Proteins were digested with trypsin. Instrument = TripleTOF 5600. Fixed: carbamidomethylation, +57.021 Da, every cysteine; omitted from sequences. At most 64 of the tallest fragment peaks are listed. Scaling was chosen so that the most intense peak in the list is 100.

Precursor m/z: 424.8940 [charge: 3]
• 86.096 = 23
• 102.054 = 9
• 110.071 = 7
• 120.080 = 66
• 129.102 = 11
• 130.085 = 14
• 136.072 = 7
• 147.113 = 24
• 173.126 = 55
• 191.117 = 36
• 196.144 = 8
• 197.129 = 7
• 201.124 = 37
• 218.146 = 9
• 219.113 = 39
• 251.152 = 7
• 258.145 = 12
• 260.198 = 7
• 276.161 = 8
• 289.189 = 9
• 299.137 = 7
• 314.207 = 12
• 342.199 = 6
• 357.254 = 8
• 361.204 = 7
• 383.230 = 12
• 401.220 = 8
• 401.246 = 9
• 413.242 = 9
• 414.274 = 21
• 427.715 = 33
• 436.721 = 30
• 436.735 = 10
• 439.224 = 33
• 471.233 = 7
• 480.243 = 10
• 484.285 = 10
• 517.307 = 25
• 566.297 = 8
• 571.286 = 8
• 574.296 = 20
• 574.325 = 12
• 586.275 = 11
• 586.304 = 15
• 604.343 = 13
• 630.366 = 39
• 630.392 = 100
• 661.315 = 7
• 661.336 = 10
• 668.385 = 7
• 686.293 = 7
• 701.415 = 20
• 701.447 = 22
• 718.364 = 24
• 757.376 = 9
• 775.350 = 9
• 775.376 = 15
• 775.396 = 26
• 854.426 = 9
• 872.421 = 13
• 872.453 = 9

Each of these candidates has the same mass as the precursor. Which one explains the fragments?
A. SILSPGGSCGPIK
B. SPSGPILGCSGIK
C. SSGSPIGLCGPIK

Pick A, SILSPGGSCGPIK. b and y ions matched to peaks: 14 for A, 2 for B and 6 for C.

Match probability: 99%
Assignments: imm L/I 86.096; y1-H2O 129.102; y1-NH3 130.085; y1 147.113; a2 173.126; b2 201.124; y2 260.198; internal SPGG 299.137; b3 314.207; y3 357.254; b4-H2O 383.230; b4 401.246; y4 414.274; y9-H2O++ 427.715; y9++ 436.721; y10-H2O++ 471.233; y10++ 480.243; y5 574.296; y6 661.336; y7 718.364; y8-H2O 757.376; y8 775.376; y9-H2O 854.426; y9 872.421